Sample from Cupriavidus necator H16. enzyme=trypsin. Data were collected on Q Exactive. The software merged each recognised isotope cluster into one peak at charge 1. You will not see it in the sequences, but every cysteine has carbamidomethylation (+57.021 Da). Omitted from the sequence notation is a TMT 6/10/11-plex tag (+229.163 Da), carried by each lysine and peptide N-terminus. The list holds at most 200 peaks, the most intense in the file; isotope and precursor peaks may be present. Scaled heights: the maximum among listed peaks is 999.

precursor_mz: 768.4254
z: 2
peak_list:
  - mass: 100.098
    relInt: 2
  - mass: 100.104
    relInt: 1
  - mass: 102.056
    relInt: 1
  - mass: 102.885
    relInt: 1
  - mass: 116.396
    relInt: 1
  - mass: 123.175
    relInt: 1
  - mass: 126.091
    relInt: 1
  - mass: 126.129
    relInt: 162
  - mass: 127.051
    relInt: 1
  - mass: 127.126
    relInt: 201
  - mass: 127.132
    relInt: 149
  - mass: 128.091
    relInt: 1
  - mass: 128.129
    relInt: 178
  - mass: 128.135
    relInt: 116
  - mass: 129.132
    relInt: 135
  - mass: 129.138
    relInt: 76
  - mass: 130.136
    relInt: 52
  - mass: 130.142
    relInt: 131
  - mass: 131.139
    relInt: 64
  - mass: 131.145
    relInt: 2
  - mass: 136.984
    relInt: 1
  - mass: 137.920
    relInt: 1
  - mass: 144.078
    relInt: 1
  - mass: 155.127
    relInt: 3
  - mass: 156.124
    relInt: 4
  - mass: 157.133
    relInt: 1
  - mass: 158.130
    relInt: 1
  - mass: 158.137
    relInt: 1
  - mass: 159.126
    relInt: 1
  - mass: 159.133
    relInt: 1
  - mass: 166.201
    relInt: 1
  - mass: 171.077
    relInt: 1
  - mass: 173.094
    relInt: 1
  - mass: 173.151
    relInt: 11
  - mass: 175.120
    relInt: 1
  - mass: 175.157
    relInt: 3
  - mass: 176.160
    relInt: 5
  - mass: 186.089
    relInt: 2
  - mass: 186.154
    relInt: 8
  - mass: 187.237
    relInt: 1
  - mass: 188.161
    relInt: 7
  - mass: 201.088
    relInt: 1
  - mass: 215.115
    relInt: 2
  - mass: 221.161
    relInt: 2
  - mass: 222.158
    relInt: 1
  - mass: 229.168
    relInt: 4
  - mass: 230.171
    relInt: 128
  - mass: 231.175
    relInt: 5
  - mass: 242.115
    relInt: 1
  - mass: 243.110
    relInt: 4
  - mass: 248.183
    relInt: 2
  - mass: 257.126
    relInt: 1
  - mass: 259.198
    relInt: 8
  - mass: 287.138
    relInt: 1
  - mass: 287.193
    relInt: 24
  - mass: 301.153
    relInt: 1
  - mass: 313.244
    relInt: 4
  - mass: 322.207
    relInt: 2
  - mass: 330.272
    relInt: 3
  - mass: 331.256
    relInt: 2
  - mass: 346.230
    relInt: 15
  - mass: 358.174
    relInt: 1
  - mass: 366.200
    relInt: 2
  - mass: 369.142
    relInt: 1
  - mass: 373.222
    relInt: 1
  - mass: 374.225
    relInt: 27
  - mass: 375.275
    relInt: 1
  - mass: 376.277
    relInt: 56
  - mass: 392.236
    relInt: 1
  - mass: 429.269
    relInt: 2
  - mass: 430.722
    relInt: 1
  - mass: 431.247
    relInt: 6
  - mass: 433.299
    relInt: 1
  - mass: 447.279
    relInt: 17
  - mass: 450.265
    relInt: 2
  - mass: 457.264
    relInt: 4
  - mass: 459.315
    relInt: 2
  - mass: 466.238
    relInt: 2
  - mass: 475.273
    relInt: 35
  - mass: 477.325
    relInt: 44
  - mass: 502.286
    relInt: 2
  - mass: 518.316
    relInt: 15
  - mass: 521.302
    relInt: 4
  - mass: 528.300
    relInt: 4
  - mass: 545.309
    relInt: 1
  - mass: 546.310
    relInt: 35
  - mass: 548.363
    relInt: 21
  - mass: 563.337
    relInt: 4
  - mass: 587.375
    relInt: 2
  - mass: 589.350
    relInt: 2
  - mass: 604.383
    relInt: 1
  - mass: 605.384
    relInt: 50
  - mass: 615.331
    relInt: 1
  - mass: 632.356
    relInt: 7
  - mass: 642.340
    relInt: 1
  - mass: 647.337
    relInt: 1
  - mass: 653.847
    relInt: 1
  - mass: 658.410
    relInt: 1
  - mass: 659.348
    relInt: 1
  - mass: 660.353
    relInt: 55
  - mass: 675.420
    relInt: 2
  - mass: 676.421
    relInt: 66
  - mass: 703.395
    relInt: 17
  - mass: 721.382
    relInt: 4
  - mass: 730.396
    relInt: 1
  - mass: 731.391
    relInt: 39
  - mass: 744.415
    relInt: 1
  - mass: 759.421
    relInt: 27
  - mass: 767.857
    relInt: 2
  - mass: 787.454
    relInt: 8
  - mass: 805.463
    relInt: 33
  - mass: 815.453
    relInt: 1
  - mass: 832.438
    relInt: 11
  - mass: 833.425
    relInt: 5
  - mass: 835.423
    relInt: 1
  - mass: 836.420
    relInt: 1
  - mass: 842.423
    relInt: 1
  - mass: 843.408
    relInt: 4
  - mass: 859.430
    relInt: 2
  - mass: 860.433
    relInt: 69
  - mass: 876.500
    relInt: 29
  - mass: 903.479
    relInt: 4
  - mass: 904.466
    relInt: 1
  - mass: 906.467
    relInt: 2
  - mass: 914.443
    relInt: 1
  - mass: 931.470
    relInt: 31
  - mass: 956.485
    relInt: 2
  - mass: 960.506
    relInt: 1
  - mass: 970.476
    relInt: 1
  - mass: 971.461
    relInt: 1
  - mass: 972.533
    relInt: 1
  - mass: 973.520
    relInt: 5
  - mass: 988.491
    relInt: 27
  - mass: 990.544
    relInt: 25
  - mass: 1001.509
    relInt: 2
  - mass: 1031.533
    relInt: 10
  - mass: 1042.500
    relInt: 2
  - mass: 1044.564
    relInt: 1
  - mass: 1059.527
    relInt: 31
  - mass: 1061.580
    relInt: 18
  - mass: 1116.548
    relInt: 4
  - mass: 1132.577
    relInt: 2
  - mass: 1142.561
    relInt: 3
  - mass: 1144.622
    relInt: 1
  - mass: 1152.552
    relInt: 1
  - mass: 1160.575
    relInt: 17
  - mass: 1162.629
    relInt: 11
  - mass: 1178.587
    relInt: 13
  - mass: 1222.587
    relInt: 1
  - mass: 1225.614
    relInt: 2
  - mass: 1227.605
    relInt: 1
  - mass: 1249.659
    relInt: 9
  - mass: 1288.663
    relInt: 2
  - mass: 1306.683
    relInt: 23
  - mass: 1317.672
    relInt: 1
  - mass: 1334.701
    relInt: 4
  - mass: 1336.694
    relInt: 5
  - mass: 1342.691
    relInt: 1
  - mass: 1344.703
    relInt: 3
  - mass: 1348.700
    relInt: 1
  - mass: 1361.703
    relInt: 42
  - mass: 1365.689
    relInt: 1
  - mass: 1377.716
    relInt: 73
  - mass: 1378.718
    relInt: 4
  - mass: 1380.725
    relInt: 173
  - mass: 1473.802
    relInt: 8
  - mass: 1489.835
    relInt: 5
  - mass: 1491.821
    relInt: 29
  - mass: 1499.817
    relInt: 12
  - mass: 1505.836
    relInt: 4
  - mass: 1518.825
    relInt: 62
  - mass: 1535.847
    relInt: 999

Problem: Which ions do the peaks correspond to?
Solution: 1535.847 -> p, 127.126 -> tag reporter, 128.129 -> tag reporter, 126.129 -> tag reporter, 127.132 -> tag reporter, 129.132 -> tag reporter, 130.142 -> tag reporter, 230.171 -> whole tag, 128.135 -> tag reporter, 129.138 -> tag reporter, 860.433 -> b7, 676.421 -> y5, 131.139 -> tag reporter, 376.277 -> y1, 660.353 -> b5, 130.136 -> tag reporter, 605.384 -> y4, 477.325 -> y2, 731.391 -> b6, 546.310 -> b4, 475.273 -> b3, 805.463 -> y6, 1059.527 -> b10, 931.470 -> b8, 876.500 -> y7, 374.225 -> b2, 759.421 -> p-H2O^2, 988.491 -> b9, 990.544 -> y8, 287.193 -> b1, 548.363 -> y3, 1061.580 -> y9, 1160.575 -> b11, 703.395 -> a6, 447.279 -> a3, 518.316 -> a4, 346.230 -> a2, 832.438 -> a7, 1162.629 -> y10, 1031.533 -> a10, 1249.659 -> y11, 787.454 -> y6-H2O, 259.198 -> a1, 632.356 -> a5, 231.175 -> whole tag+i, 973.520 -> y8-NH3, 457.264 -> b3-H2O, 843.408 -> b7-NH3, 903.479 -> a8, 528.300 -> b4-H2O, 1142.561 -> b11-H2O, 1132.577 -> a11, 459.315 -> y2-H2O, 587.375 -> y4-H2O, 131.145 -> tag reporter, 1042.500 -> b10-NH3, 971.461 -> b9-NH3, 358.174 -> internal-TANA, 970.476 -> b9-H2O, 972.533 -> y8-H2O, 642.340 -> b5-H2O, 257.126 -> internal-ANA, 842.423 -> b7-H2O, 1144.622 -> y10-H2O, 287.138 -> internal-TAN, 658.410 -> y5-H2O, 914.443 -> b8-NH3, 1044.564 -> y9-NH3, 102.056 -> E immonium, 301.153 -> internal-AGAT

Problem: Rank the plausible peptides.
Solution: {"GSTANAEAGATK": "very high, 99%"}

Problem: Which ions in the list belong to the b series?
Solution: b1, b2, b3, b4, b5, b6, b7, b8, b9, b10 and b11.

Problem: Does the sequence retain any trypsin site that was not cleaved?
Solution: Zero missed sites.

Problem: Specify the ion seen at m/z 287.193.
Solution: m/z 287.193 is labelled b1, which refers to the first residue (G), charge 1+.